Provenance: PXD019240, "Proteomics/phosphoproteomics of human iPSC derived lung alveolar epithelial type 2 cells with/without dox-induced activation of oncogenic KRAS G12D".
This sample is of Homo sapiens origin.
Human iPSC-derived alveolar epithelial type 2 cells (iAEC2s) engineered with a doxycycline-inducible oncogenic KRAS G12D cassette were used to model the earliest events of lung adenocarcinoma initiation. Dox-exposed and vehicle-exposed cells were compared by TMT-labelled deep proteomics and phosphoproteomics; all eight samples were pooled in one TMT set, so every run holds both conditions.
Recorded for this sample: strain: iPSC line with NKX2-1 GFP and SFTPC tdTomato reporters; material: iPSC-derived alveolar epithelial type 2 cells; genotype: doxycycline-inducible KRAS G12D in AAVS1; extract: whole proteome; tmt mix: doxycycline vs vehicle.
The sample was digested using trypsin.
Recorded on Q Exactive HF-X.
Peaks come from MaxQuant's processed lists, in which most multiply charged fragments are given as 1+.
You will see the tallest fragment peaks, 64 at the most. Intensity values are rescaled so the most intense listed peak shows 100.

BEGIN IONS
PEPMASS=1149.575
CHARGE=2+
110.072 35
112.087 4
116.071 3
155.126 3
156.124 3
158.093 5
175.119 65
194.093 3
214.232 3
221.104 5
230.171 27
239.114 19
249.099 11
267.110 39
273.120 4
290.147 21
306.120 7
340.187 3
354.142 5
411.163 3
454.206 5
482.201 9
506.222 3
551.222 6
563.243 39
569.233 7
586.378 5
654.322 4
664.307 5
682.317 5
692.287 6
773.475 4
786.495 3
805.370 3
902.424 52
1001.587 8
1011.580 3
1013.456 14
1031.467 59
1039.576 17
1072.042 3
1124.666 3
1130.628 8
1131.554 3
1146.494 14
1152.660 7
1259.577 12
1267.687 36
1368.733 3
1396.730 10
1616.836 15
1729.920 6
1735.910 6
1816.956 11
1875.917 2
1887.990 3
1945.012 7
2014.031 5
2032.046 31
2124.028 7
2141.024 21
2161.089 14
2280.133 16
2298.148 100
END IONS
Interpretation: HESGASIK[+229.1629]IDEPLEGSEDR, probability 0.99
Modified residues: a TMT 6/10/11-plex tag on K8
Molecular formula: C93[13C]4H157N26[15N]O37
Calculated monoisotopic mass: 2297.1338 Da
Explained intensity: 90%
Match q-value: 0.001
Species: Homo sapiens
Precursor neutral mass: 2297.135 Da
Matched peaks: y1 = 175.119, y2 = 290.147, y4 = 506.222, y5 = 563.243, y6 = 692.287, y7 = 805.370, y8 = 902.424, y9 = 1031.467, y10 = 1146.494, y11 = 1259.577, y12 = 1616.836, y13 = 1729.920, y14 = 1816.956, y15 = 1887.990, y16 = 1945.012, y17 = 2032.046, y18 = 2161.089, b2 = 267.110, b3 = 354.142, b4 = 411.163, b5 = 482.201, b6 = 569.233, b7 = 682.317, b8 = 1039.576, b9 = 1152.660, b10 = 1267.687, b11 = 1396.730, b14 = 1735.910, b18 = 2124.028, y1-NH3 = 158.093, y2-NH3 = 273.120, y9-H2O = 1013.456, y17-H2O = 2014.031, y18-H2O++ = 1072.042, b2-H2O = 249.099, b6-H2O = 551.222, b7-H2O = 664.307, a2 = 239.114, a5 = 454.206, a7 = 654.322, a8 = 1011.580, a9 = 1124.666, a11 = 1368.733, p = 2298.148, int(EPL) = 340.187, int(K[+229.1629]ID) = 586.378, immonium H = 110.072, immonium R-NH3 = 112.087, intact tag = 230.171